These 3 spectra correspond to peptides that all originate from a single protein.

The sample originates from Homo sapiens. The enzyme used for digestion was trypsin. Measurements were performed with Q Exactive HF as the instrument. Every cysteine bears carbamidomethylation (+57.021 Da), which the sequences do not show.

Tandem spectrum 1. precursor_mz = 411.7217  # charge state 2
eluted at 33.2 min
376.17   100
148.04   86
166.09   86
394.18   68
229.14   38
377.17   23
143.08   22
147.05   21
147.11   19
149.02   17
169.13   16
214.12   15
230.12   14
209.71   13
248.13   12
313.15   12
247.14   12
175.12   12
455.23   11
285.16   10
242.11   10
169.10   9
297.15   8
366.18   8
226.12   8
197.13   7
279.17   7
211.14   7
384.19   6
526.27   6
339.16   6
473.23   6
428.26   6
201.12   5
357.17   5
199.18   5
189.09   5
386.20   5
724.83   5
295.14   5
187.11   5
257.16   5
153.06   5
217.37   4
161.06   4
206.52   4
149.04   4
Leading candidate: AAAATGTIF
Certainty: almost certain
Peak identities:
- 166.09: y1
- 143.08: b2
- 214.12: b3
- 285.16: b4
- 279.17: y2
- 526.27: b7-H2O
- 386.20: b5
- 257.16: a4

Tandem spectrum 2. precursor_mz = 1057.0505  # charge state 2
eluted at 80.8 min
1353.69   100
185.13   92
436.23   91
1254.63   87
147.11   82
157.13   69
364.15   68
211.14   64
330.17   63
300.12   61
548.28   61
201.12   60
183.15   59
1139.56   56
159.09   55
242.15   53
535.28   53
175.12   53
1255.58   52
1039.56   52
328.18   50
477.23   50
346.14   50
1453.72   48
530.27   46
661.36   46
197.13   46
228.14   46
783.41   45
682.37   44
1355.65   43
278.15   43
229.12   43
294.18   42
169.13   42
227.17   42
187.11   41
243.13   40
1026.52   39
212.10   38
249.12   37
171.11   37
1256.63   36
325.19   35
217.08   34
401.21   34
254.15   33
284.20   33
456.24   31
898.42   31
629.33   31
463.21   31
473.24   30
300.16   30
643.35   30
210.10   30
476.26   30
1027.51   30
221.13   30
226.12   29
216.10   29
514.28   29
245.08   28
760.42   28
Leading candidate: ALFTDLVVDLQDTFVSAMK
Certainty: almost certain
Peak identities:
- 1353.69: y12
- 185.13: b2
- 436.23: y4
- 1254.63: y11
- 147.11: y1
- 157.13: a2
- 330.17: internal TDL
- 548.28: b5
- 1139.56: y10
- 535.28: y5
- 530.27: b5-H2O
- 661.36: b6
- 783.41: y7
- 682.37: y6
- 278.15: y2
- 898.42: y8
- 643.35: b6-H2O
- 760.42: b7

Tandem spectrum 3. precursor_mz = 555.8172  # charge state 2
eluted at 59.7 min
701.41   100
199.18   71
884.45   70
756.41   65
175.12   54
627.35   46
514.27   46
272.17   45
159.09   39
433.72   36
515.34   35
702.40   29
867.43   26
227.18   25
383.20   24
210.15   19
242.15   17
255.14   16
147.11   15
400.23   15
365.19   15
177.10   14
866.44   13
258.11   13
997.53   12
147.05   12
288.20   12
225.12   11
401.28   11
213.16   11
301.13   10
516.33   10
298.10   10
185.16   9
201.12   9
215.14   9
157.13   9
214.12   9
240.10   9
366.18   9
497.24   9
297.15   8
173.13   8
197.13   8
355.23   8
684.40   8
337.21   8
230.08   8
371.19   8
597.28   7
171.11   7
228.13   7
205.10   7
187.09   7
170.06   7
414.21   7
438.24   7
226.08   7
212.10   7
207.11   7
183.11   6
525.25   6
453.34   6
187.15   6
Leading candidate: LLQELNQPR
Certainty: almost certain
Peak identities:
- 199.18: a2
- 884.45: y7
- 756.41: y6
- 175.12: y1
- 627.35: y5
- 514.27: y4
- 272.17: y2
- 433.72: y7-H2O 2+
- 867.43: y7-NH3
- 227.18: b2
- 242.15: internal LQ
- 255.14: y2-NH3
- 400.23: y3
- 866.44: y7-H2O
- 258.11: internal QE
- 997.53: y8
- 240.10: internal QE-H2O
- 497.24: y4-NH3
- 355.23: b3
- 371.19: internal LQE
- 228.13: internal LN

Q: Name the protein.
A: Plasma serine protease inhibitor (SERPINA5, P05154).

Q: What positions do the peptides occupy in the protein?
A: LLQELNQPR (114-122), ALFTDLVVDLQDTFVSAMK (132-150), AAAATGTIF (362-370).

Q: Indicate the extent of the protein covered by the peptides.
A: The protein has 406 residues and they cover 37 of them (9%).